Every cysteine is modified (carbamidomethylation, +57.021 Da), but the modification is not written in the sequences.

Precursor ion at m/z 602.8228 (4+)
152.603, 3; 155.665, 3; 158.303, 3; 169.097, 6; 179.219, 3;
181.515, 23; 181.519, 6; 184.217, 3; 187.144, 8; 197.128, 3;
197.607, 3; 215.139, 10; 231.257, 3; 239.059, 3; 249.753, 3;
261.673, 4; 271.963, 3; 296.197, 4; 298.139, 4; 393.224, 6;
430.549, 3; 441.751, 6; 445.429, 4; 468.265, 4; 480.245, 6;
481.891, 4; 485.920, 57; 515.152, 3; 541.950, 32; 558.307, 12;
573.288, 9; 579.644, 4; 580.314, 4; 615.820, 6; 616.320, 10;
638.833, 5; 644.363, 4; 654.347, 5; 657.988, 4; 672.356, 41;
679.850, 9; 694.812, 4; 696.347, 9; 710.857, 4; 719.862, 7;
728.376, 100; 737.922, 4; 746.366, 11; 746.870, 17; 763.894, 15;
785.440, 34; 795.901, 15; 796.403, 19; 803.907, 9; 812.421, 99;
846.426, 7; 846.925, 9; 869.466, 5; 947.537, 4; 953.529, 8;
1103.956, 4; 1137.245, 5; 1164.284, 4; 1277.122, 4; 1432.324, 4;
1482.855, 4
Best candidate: DKLSEVLPAPQDNVHYSALRR
Estimated probability: 90%
Theoretical neutral mass: 2407.2608 Da
Mass error: +0.5 ppm
Share of listed intensity explained: 64%
Bonds covered: 8 of 20
Source protein: Cilia- and flagella-associated protein 46 (CFAP46, A8ICS9)
Position in protein: 2203-2223
Organism: Chlamydomonas reinhardtii
Annotated peaks: 728.376 (y(12)^2); 812.421 (y(14)^2); 485.920 (y(12)^3); 672.356 (b(6)); 785.440 (b(7)); 541.950 (y(14)^3); 763.894 (y(13)^2); 558.307 (y(9)^2); 573.288 (b(5)); 803.907 (y(14)-17^2); 679.850 (y(11)^2); 953.529 (b(9)); 719.862 (y(12)-17^2); 169.097 (internal-PA); 393.224 (b(7)^2); 441.751 (b(8)^2); 615.820 (y(10)^2); 654.347 (b(6)-18); 468.265 (b(9)-18^2); 579.644 (y(15)^3); 644.363 (a(6))

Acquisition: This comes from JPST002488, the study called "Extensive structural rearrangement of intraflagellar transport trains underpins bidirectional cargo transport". This one is from Chlamydomonas reinhardtii. The sample: strain: CC-4422 (dhc1b-3, mt+); genotype: dhc1b-3 temperature-sensitive dynein-2 heavy chain mutant; material: cilia; treatment: 34 °C for 10 hours, in situ DSSO cross-linking; medium: Tris-acetate-phosphate (TAP); extract: DSSO cross-linked peptides, size exclusion chromatography fraction; fraction: SEC C4. Enzyme used for proteolysis: trypsin. Which instrument? Orbitrap Eclipse.